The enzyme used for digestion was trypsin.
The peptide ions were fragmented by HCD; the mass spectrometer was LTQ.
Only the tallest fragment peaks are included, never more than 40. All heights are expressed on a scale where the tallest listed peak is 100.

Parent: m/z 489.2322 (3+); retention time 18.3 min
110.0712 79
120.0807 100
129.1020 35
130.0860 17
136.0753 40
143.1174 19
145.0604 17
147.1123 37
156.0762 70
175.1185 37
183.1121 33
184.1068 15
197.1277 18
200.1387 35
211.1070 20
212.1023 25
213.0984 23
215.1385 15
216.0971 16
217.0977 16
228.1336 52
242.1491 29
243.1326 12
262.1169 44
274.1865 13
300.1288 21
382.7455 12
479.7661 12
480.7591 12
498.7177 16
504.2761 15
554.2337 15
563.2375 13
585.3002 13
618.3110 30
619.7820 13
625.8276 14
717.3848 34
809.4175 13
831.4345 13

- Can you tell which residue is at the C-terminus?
  The residue is histidine (H).

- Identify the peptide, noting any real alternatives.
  {"LNIEC(cam)NHATLSGH": "99%"}

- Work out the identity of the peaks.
  110.0712 H immonium | 156.0762 y1 | 200.1387 a2 | 211.1070 b2-NH3 | 213.0984 y2 | 228.1336 b2 | 300.1288 y3 | 498.7177 y9++ | 554.2337 y10-H2O++ | 563.2375 y10++ | 585.3002 y6 | 619.7820 y11++